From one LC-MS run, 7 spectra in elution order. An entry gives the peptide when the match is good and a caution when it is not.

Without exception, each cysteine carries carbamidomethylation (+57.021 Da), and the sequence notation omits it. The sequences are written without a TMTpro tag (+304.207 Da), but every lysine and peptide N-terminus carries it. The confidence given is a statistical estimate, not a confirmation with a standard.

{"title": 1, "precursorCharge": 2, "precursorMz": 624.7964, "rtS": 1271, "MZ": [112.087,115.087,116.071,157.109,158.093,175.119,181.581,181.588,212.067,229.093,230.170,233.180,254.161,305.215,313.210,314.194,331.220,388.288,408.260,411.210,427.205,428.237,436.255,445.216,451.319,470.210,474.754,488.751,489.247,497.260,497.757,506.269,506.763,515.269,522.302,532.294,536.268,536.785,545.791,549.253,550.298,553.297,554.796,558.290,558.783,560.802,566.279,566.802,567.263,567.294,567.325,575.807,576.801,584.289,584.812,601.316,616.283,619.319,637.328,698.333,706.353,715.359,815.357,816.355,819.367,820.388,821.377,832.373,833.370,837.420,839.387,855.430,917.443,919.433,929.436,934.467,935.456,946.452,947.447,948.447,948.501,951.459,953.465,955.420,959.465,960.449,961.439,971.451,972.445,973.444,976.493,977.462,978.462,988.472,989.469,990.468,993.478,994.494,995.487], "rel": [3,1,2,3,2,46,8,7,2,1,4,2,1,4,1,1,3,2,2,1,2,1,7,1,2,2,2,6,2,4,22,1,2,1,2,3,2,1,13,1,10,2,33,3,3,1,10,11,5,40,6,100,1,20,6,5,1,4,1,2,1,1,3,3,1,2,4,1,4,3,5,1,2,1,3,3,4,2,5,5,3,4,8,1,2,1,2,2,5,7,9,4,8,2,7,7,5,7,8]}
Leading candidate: MNS[+79.9663]SNRR
Chance of being right: 85%
Runners-up: MNSS[+79.9663]NRR 10%
The peaks do not settle the modification site.
Protein: Protein GPR89, putative (PF3D7_1008500, Q8IJV9); Order not fixed by the main ion series: S4-N5
Peak identities (best match):
y1 +R	175.119
y2 +R	331.220
y4 +SN	532.294
b1 +M	436.255
b2 +N	550.298
y1-H2O	157.109
y1-NH3	158.093
y2-H2O	313.210
y2-NH3	314.194
y3-NH3	428.237
y4-NH3	515.269
y5-H3PO4	601.316
y6-H3PO4	715.359
b3-H3PO4	619.319
b4-H3PO4	706.353
b5-H3PO4	820.388
b6-H3PO4	976.493
b6-H3PO4(2+)	488.751
a1	408.260
a2	522.302
prec-H3PO4(2+)	575.807
prec-NH3(2+)	616.283
imm R-NH3	112.087
intact tag	305.215

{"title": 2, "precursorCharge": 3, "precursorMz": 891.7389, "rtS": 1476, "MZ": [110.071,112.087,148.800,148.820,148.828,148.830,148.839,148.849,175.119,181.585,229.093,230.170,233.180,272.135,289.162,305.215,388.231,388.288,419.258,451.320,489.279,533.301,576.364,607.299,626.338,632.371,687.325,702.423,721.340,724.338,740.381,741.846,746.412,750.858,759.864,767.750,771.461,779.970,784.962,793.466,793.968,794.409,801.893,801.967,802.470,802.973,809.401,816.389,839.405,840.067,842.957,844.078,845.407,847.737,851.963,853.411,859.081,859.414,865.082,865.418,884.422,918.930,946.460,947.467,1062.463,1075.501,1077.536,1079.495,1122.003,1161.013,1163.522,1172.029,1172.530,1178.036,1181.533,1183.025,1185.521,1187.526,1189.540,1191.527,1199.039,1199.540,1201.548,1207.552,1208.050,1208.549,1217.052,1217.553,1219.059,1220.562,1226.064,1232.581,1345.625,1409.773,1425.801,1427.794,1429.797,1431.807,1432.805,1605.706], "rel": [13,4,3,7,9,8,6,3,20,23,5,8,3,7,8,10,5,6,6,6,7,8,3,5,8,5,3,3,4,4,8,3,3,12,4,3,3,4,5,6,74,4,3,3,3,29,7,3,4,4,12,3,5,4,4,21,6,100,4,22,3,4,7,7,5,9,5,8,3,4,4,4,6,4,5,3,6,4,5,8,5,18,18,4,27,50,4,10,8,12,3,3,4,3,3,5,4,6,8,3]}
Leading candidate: NNVNNSEHMREHS[+79.9663]NHTVNR
Chance of being right: 99%
Protein: Uncharacterized protein MAL13P1.336 (MAL13P1.336, Q8ID39); Order not fixed by the main ion series: N5-H8, M9-S13
Peak identities:
y1 +R	175.119
y2 +N	289.162
y3 +V	388.231
y4 +T	489.279
y5 +H	626.338
y6 +N	740.381
b1 +N	419.258
b2 +N	533.301
b3 +V	632.371
b4 +N	746.412
b8(2+)	607.299
y2-NH3	272.135
y7-H3PO4	809.401
y8-H3PO4	946.460
y9-H3PO4	1075.501
prec-H3PO4(3+)	859.081
imm H	110.071
imm R-NH3	112.087
intact tag	305.215
y8-H3PO4 M+1	947.467

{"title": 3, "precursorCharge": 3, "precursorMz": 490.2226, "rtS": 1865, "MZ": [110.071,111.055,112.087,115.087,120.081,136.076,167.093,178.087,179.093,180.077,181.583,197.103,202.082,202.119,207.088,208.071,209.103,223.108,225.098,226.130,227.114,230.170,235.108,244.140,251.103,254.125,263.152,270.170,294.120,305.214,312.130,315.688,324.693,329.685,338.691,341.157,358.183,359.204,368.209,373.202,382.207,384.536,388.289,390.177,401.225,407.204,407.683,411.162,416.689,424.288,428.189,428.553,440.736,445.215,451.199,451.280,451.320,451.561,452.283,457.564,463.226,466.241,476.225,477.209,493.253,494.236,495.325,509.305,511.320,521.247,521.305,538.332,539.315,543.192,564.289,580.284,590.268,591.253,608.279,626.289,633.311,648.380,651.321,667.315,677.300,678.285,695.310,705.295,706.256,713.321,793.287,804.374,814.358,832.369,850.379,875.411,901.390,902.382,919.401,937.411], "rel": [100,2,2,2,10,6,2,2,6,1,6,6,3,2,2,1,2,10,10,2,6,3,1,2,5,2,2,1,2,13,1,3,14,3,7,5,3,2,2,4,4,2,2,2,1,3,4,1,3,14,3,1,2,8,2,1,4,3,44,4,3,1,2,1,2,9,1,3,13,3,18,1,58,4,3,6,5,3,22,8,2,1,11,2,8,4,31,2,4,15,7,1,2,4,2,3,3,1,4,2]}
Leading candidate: FSHSYSRNS[+79.9663]
Chance of being right: 90%
Runners-up: FSHSYS[+79.9663]RNS 5%
The peaks do not settle the modification site.
Protein: Uncharacterized protein (PF3D7_1305900, Q8IEQ6); Order not fixed by the main ion series: S6-S9
Peak identities (best match):
y4	543.192
y5 +Y	706.256
y6 +S	793.287
b1 +F	452.283
b2 +S	539.315
b3(2+) +H	338.691
b4(2+) +S	382.207
y2-H3PO4	202.082
y3-H3PO4	358.183
y4-H3PO4	445.215
y5-H3PO4	608.279
y6-H3PO4	695.310
y7-H3PO4	832.369
y7-H3PO4(2+)	416.689
y8-H3PO4	919.401
b2-H2O	521.305
b3-H2O(2+)	329.685
b4-H2O(2+)	373.202
a1	424.288
a2	511.320
a3	648.380
prec-H3PO4(3+)	457.564
int SH-CO	197.103
int SH-H2O	207.088
int SY-CO	223.108
int SH	225.098
int SR-H2O	226.130
int SR	244.140
int SY	251.103
int SHS-H2O	294.120
int SHS	312.130
int YSR	407.204
int SYSR	494.236
int YSRN	521.247
imm H	110.071
imm R-NH3	112.087
imm F	120.081
imm Y	136.076
intact tag	305.214

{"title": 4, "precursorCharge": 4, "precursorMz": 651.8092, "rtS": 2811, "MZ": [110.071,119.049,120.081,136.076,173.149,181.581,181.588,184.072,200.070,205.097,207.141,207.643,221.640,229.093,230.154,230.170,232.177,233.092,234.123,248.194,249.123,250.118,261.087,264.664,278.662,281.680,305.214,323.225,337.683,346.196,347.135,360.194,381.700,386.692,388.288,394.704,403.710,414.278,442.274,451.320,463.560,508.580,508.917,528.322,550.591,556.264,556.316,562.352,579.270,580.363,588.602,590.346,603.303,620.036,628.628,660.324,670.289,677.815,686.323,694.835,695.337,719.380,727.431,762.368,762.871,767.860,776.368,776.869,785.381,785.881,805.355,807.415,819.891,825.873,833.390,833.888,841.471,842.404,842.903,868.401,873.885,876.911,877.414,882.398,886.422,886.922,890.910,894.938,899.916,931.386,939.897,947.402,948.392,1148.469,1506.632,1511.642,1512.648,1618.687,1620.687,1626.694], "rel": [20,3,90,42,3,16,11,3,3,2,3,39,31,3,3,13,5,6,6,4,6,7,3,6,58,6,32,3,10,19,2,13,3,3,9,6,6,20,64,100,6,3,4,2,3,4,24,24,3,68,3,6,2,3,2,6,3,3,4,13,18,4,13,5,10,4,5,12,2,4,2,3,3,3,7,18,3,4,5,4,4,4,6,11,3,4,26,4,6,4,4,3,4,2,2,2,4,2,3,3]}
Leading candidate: HNYSENRNS[+79.9663]YNNFEK
Chance of being right: 98%
Protein: DNA helicase, putative (PF3D7_1357500, Q8IDD0); Order not fixed by the main ion series: E5-R7, S9-N11
Peak identities:
y1 +K	451.320
y2 +E	580.363
y3 +F	727.431
y4 +N	841.471
y11(2+)	899.916
b1 +H	442.274
b1(2+)	221.640
b2 +N	556.316
b2(2+)	278.662
b3 +Y	719.380
b3(2+)	360.194
b4(2+) +S	403.710
b7(2+) +ENR	603.303
b8(2+) +N	660.324
y2-H2O	562.352
y2-H2O(2+)	281.680
y11-H2O(2+)	890.910
b4-H2O(2+)	394.704
b9-H3PO4(2+)	694.835
b10-H3PO4(2+)	776.368
b11-H3PO4(2+)	833.390
a1	414.278
a2	528.322
int NN	229.093
imm H	110.071
imm F	120.081
imm Y	136.076
intact tag	305.214
b9-H3PO4(2+) M+1	695.337

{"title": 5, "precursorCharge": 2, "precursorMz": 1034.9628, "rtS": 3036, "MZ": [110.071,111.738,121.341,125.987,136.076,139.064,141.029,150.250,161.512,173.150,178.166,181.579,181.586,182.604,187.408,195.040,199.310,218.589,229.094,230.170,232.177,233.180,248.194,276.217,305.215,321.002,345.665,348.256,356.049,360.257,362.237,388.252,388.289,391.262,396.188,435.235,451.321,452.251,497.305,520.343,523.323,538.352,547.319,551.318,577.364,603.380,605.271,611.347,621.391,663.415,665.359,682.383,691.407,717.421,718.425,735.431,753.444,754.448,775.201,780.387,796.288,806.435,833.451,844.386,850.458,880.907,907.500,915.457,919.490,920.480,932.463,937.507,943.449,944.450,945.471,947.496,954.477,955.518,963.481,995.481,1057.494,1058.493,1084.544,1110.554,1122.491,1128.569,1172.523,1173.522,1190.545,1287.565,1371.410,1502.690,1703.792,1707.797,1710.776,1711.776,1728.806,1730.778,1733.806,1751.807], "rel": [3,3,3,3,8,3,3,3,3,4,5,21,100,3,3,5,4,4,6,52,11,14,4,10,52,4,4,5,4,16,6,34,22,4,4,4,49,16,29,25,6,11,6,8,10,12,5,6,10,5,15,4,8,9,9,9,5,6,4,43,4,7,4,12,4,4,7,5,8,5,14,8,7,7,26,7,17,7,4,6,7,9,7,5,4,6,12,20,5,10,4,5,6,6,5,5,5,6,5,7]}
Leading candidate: M[+15.9949]YNDYNDNT[+79.9663]SK
Chance of being right: 40%
Runners-up: M[+15.9949]YNDYNDNTS[+79.9663]K 35%; M[+15.9949]YNDY[+79.9663]NDNTSK 15%
The peaks do not settle the modification site.
Protein: Uncharacterized protein (PF3D7_1445700, Q8IL16)
Peak identities (best match):
y1 +K	451.321
y2 +S	538.352
b1 +M[+15.9949]	452.251
b4 +YND	844.386
y2-H2O	520.343
y3-H3PO4	621.391
y4-H3PO4	735.431
y5-H3PO4	850.458
b2-CH4SO	551.318
b3-CH4SO	665.359
b4-CH4SO	780.387
b5-CH4SO	943.449
b6-CH4SO	1057.494
b7-CH4SO	1172.523
imm Y	136.076
intact tag	305.215
b5-CH4SO M+1	944.450
b6-CH4SO M+1	1058.493

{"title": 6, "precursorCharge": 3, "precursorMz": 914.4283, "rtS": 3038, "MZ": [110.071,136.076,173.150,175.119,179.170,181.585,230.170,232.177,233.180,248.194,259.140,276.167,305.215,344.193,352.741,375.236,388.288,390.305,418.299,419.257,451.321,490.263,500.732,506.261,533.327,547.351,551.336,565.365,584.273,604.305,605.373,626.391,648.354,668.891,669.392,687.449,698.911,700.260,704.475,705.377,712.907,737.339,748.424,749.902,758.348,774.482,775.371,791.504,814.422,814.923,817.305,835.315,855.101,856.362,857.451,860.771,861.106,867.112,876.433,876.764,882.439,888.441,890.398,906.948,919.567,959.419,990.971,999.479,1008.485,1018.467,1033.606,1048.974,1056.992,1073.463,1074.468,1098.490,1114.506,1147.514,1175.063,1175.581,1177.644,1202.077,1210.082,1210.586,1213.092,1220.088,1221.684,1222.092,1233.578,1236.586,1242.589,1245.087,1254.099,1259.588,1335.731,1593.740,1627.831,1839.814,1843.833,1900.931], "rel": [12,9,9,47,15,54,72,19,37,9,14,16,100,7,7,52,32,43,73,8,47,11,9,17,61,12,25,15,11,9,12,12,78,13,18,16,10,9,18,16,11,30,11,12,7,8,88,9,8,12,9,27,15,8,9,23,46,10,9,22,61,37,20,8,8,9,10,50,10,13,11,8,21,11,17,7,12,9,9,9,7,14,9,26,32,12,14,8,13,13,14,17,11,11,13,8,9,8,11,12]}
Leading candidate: LKNENESM[+15.9949]NS[+79.9663]DGNNDVTR
Chance of being right: 90%
Runners-up: LKNENES[+79.9663]M[+15.9949]NSDGNNDVTR 10%
The peaks do not settle the modification site.
Protein: mRNA-decapping enzyme subunit 1, putative (PF3D7_1032100, Q8IJ85); Order not fixed by the main ion series: K2-E4, N5-E6, S7-S10, G12-N13
Peak identities (best match):
y1 +R	175.119
y2 +T	276.167
y3 +V	375.236
y4 +D	490.263
y5 +N	604.305
y7 +GN	775.371
y8 +D	890.398
b1 +L	418.299
b4(2+) +KNE	547.351
b6(2+) +NE	668.891
y2-NH3	259.140
y7-NH3	758.348
y9-H3PO4	959.419
y10-H3PO4	1073.463
a1	390.305
intact tag	305.215
b6(2+) M+1	669.392

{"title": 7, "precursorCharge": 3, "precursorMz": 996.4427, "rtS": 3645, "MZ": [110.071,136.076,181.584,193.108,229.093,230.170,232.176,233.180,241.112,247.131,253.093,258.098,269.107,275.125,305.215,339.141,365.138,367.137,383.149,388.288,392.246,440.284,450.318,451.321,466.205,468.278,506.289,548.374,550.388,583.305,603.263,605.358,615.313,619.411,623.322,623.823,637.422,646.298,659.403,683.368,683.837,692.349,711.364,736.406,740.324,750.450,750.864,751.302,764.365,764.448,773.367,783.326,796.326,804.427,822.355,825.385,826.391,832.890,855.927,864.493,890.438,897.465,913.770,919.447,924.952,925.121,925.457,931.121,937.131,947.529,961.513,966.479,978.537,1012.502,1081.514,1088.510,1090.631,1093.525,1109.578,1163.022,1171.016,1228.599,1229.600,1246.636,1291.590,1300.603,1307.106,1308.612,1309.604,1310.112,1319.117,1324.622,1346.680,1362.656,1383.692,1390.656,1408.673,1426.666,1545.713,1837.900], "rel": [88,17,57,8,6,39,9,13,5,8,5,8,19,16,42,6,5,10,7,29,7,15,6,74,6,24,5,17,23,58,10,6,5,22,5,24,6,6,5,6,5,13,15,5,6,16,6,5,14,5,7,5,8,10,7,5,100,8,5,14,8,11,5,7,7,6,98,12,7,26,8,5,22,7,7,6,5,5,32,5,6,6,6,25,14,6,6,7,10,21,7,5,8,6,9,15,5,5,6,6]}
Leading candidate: YDQDVSS[+79.9663]NNVHHMNNMS[+79.9663]VK
Chance of being right: 90%
Runners-up: YDQDVS[+79.9663]SNNVHHMNNMS[+79.9663]VK 5%
The peaks do not settle the modification site.
Protein: Uncharacterized protein (PF3D7_1239800, Q8I525); Order not fixed by the main ion series: S6-H11, H12-S17
Peak identities (best match):
y1 +K	451.321
y2 +V	550.388
b1 +Y	468.278
b2 +D	583.305
b3 +Q	711.364
b4 +D	826.391
b5 +V	925.457
b11(2+)	822.355
y3-H3PO4	619.411
y4-H3PO4	750.450
y5-H3PO4	864.493
y6-H3PO4	978.537
y7-H3PO4	1109.578
y8-H3PO4	1246.636
y8-H3PO4(2+)	623.823
y9-H3PO4	1383.692
y9-H3PO4(2+)	692.349
y12-H3PO4(2+)	855.927
b7-H3PO4	1081.514
b9-H3PO4	1309.604
b10-H3PO4	1408.673
b11-H3PO4	1545.713
b11-H3PO4(2+)	773.367
a1	440.284
a3	683.368
a5	897.465
int NN	229.093
int HM-CO	241.112
int HH-CO	247.131
int HM	269.107
int HH	275.125
int HMN	383.149
imm H	110.071
imm Y	136.076
intact tag	305.215

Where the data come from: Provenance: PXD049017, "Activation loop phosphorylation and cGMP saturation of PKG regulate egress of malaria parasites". The sample derives from Plasmodium falciparum 3D7. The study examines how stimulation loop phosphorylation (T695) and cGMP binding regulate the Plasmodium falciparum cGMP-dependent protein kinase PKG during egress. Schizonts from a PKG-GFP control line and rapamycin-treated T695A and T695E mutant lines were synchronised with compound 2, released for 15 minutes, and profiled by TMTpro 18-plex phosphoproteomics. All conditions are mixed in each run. Sample conditions: strain: 3D7; material: schizonts; treatment: compound 2 for 2 h then washout for 15 min; extract: phosphopeptides (SMOAC TiO2 and Fe-NTA), high pH reversed-phase fraction; tmt mix: PKG-GFP control, pkg T695A and pkg T695E lines (rapamycin treated), 3 biological x 2 technical replicates; fraction: 4. Protein cleavage by trypsin. Fragmentation: HCD; instrument: Orbitrap Eclipse.